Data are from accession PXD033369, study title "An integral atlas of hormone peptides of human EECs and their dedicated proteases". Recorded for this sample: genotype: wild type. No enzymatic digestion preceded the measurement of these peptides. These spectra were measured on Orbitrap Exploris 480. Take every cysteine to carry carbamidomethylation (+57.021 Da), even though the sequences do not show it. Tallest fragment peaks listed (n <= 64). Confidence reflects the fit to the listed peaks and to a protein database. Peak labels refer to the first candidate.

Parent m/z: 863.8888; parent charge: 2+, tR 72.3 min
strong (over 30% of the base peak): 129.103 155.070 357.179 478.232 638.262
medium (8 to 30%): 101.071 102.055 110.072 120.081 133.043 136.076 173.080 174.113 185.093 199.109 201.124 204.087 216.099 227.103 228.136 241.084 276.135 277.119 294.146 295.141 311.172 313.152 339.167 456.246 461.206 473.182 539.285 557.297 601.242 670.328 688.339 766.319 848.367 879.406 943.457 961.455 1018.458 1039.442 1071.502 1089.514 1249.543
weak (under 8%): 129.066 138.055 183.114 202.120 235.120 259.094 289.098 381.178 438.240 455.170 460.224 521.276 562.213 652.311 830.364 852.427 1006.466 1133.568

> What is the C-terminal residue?
Phenylalanine, i.e. F.

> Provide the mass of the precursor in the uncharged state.
First m/z − 1.00728, then × 2: 1725.763 Da.

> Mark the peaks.
y4 (478.232) | y5 (638.262) | b3 (357.179) | imm Q (101.071) | int. PSQ (313.152) | a1 (102.055) | y7 (766.319) | int. PSQ-18 (295.141) | b5-18 (539.285) | b3-18 (339.167) | imm F (120.081) | imm C(cam) (133.043) | b6-18 (670.328) | y2-18 (276.135) | b8 (961.455) | y2-17 (277.119) | y2 (294.146) | b4 (456.246) | b7 (848.367) | y4-17 (461.206) | b10 (1089.514) | y9 (1039.442) | b5 (557.297) | y8 (879.406) | b11 (1249.543) | a2 (201.124) | int. SQ (216.099) | int. VQ (228.136) | int. CPSQ (473.182) | int. PS (185.093) | b6 (688.339) | b10-18 (1071.502) | b7-18 (830.364) | int. GAC (289.098) | y3 (381.178) | y4-18 (460.224) | int. GA (129.066) | b4-18 (438.240)

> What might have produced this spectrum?
EVQVTMCIGACPSQF - firm, 99%

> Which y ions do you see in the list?
y2, y3, y4, y5, y7, y8 and y9.